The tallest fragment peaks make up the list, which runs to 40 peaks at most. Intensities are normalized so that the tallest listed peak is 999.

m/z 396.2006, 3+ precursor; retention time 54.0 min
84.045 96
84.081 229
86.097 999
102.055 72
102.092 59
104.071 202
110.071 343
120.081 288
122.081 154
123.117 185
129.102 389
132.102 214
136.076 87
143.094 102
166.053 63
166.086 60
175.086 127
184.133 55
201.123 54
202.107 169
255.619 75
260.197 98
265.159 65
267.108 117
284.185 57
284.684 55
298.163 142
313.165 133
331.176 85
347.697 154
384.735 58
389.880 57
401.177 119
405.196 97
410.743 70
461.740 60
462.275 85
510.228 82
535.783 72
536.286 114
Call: REDLSAHLM[Oxidation]V, probability 80%
Neutral mass: 1185.580 Da
Labelled peaks: {"401.177": "b3", "405.196": "b7++", "461.740": "b8++", "201.123": "y2-CH4SO", "84.045": "E-H2O immonium", "86.097": "L/I immonium", "102.055": "E immonium", "110.071": "H immonium"}

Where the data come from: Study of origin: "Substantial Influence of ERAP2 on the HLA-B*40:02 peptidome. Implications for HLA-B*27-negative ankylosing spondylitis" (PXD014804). Species sampled: Homo sapiens. Conditions of this sample: strain: HMy2.C1R transfected with HLA-B*40:02; material: B lymphoblastoid cells; extract: HLA class I-bound peptides (W6/32 immunoaffinity, acid elution). Enzyme: none (no digestion step). Mass spectrometer: Q Exactive. Fragmentation method: HCD.